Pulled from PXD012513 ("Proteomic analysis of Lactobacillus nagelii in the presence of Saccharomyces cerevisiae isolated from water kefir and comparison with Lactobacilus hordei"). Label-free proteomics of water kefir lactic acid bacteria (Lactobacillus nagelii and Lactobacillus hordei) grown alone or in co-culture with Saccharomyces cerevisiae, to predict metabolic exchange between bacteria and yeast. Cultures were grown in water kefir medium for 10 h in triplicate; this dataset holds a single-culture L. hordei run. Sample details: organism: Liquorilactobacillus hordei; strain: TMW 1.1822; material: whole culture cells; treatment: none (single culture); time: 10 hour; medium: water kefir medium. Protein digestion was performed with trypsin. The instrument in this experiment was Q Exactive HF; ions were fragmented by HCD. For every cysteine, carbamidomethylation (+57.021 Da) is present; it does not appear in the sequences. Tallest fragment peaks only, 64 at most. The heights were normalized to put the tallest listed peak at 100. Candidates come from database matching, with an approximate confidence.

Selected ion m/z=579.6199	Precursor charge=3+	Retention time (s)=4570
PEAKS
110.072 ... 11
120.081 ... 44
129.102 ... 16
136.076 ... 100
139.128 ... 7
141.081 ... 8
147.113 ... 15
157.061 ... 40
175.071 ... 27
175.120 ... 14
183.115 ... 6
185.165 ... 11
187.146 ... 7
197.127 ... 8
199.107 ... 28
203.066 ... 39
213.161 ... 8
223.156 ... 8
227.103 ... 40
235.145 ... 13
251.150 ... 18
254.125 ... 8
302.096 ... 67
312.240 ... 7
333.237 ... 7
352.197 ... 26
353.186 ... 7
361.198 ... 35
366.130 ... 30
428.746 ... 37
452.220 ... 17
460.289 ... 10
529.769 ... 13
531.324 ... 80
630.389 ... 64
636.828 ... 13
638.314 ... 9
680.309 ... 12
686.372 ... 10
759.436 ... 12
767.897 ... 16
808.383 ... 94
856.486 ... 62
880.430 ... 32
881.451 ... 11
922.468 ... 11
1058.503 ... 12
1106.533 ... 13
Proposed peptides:
  SDYVTIHIPYTEGNK [highly likely, 90%]
Formula: C78H117N19O26
Intensity explained: 35%
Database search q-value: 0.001
Assignments:
110.072,Imm-H
129.102,y(1)-H2O
136.076,Imm-Y
147.113,y(1)
175.071,a(2)
203.066,b(2)
352.197,internal TIH
366.130,b(3)
529.769,y(9)++
636.828,y(11)++
686.372,y(12)++
767.897,y(13)++
808.383,y(7)